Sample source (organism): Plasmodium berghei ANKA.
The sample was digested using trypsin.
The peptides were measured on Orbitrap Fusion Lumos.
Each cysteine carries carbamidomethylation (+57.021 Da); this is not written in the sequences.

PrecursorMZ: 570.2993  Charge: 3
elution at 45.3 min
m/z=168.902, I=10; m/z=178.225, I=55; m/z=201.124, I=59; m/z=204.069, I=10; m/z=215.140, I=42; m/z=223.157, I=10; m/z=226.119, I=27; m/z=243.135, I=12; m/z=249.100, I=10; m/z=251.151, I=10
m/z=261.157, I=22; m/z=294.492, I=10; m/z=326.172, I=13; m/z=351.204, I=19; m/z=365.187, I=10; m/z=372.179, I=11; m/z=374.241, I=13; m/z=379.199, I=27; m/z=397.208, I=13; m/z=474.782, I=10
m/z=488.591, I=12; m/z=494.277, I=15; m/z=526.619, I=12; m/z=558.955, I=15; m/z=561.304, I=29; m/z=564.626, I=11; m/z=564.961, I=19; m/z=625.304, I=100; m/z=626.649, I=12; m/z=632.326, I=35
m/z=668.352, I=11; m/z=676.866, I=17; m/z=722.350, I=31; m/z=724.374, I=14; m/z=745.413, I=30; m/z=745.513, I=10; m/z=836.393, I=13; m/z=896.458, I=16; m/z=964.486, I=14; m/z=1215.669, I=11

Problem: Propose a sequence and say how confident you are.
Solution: DLQHLDNKIEEINK
Probability: 0.99
Other contenders: none

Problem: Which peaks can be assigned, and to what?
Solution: {"201.12": "a(2)", "261.16": "y(2)", "372.18": "internal-IEE", "374.24": "y(3)", "494.28": "y(8)²⁺", "564.63": "precursor-NH3³⁺", "564.96": "precursor-NH3³⁺ isotope", "632.33": "y(5)", "668.35": "y(11)-NH3²⁺", "676.87": "y(11)²⁺", "722.35": "b(6)", "745.41": "y(6)", "836.39": "b(7)", "964.49": "b(8)", "1215.67": "y(10)"}
Probable second peptide in the scan: ELTAVPYM[Oxidation]AK/2 at m/z 569.79, with b(2) 243.14, y(3) 365.19, y(5) 625.30, y(6) 724.37, y(8) 896.46